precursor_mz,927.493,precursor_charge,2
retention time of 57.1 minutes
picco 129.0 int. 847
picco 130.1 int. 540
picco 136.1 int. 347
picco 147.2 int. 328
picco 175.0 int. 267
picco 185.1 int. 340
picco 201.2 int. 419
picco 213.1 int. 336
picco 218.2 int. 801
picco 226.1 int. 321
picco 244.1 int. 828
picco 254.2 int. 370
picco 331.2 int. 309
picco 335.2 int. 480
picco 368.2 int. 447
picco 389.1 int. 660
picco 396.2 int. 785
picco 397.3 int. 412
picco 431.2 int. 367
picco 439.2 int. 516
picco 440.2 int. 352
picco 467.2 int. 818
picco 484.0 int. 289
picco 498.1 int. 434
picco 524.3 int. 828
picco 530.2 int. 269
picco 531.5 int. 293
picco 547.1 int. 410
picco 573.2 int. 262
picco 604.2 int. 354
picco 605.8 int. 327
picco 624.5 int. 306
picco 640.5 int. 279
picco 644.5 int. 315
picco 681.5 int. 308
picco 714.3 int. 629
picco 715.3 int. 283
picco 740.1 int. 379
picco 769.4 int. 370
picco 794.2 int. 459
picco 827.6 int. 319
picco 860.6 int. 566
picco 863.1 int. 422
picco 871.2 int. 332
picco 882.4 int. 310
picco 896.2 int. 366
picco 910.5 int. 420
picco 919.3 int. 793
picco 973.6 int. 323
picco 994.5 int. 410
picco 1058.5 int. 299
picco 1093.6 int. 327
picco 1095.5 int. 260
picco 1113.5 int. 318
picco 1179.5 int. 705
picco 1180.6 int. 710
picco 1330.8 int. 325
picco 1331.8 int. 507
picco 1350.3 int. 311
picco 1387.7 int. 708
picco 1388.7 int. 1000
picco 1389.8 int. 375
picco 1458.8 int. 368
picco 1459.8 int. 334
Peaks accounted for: y1 +K = 147.2; y2 +A = 218.2; y3 +I = 331.2; y5 +EA = 531.5; y8 +VTE = 860.6; y9 +I = 973.6; y12 +PFI = 1330.8; y13 +G = 1387.7; y14 +A = 1458.8; b4 = 396.2; b5 +A = 467.2; b6 +G = 524.3; b10 = 994.5; b11 +V = 1093.6; b2-NH3 = 185.1; y14 isotope = 1459.8
Leading candidate: NSGHAGPFIIVTEEAIAK
Match confidence: almost certain, 99%
Formula: C83H132N22O26
Calculated mass: 1852.9683 Da
Share of listed intensity explained: 28%
Bonds covered: 10 of 17
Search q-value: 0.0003
Neutral mass: 1852.971 Da
Residues the ladder does not order: N1-H4, P7-I9, T12-E13, E14-A15

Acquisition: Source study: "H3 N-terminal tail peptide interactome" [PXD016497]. This one is from Xenopus laevis. Conditions of this sample: material: egg extract; extract: biotinylated H3.3 N-terminal tail peptide pull-down, streptavidin beads. Digestion of the proteins employed trypsin. Acquisition details: instrument Orbitrap Fusion, fragmentation HCD. MS2 resolution: low (0.5 m/z tolerance).